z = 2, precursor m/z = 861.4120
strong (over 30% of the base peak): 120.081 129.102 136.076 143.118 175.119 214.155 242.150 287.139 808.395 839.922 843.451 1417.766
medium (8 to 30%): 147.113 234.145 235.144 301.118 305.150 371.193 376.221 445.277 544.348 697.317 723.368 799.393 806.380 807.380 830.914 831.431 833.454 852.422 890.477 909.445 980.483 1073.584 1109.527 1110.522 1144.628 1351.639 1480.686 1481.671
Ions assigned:
immonium F	120.08
y1-H2O	129.10
a1	143.12
y1	147.11
a2	214.16
y2	234.15
b2	242.15
b3	371.19
y6	723.37
y7	909.45
y8	980.48
y9	1109.53
y9 isotope	1110.52
y11	1351.64
Sequence: (+57.02)-IAENQEAWDQFVSK
Est. probability: 65%
Precursor neutral mass: 1720.809 Da

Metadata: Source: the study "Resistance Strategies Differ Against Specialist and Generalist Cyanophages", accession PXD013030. Sample conditions: organism: Synechococcus; treatment: cyanophage infection. Digestion protease: trypsin. Acquisition: HCD on Q Exactive.